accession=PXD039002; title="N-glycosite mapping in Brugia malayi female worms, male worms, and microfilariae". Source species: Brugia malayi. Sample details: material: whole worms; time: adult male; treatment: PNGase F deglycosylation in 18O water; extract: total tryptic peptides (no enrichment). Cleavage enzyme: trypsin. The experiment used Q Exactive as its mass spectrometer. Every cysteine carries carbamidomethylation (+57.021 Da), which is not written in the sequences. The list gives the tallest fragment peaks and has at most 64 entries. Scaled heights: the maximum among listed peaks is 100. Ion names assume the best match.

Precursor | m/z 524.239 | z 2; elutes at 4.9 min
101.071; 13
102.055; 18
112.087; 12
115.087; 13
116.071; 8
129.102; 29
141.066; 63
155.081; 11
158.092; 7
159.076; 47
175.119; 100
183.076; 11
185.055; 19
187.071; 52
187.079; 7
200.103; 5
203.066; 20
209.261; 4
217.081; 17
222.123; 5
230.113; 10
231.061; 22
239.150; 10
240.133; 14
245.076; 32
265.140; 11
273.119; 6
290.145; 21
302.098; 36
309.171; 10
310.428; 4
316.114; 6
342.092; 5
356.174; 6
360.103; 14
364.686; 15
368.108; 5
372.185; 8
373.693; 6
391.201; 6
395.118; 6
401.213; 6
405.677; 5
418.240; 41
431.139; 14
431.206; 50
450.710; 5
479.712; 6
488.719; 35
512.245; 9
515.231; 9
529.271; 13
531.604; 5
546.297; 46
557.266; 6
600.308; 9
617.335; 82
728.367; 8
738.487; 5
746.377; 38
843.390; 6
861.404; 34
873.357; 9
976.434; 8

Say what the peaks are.
y1: 175.119
y2: 290.145
y3: 418.240
y4: 546.297
y5: 617.335
y5++: 309.171
y6: 746.377
y6++: 373.693
y7: 861.404
y7++: 431.206
y8: 976.434
y8++: 488.719
b2: 187.071
b3: 302.098
b4: 431.139
b8: 873.357
y1-NH3: 158.092
y2-NH3: 273.119
y3-NH3: 401.213
y4-NH3: 529.271
y4-NH3++: 265.140
y5-NH3: 600.308
y6-H2O: 728.367
y6-H2O++: 364.686
y7-H2O: 843.390
y8-H2O++: 479.712
a2: 159.076
precursor-H2O++: 515.231
int AQ: 200.103
int DD-CO: 203.066
int DE-CO: 217.081
int DD: 231.061
int DE: 245.076
int DEA: 316.114
int DDE-H2O: 342.092
int DDE: 360.103
int QKD: 372.185
immonium Q: 101.071
immonium E: 102.055
immonium R-NH3: 112.087

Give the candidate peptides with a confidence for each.
- ADDEAQKDR - 99%